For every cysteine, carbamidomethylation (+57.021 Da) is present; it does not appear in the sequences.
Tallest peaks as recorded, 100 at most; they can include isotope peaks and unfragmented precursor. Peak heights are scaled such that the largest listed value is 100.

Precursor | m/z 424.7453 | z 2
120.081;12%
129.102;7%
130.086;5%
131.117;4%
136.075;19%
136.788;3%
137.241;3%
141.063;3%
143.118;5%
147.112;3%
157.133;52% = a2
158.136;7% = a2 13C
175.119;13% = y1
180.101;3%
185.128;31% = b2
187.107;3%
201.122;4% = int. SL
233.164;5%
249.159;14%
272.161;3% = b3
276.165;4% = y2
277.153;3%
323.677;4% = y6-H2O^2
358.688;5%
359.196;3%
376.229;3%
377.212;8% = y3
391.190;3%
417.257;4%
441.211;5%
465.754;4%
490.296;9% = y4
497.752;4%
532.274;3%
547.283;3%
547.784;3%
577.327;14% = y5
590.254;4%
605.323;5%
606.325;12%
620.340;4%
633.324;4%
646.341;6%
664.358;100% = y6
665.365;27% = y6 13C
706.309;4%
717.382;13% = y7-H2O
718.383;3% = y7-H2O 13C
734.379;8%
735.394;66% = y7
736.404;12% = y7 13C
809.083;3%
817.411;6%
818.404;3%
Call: IASSLTTR
Assignment confidence: 0.99
Also possible: n/a
PTMs: none | Share of listed intensity explained: 66% | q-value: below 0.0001 | Order not fixed by the main ion series: none

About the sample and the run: This one is from Caenorhabditis elegans. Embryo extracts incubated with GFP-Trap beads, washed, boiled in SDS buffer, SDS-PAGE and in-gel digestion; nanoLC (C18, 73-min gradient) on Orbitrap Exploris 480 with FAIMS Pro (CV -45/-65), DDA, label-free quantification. Conditions of this sample: material: embryos; treatment: heat stress (26 °C); extract: GFP-Trap immunoprecipitation. Digest: trypsin. Fragmentation was carried out by HCD, with Orbitrap Exploris 480 as the instrument.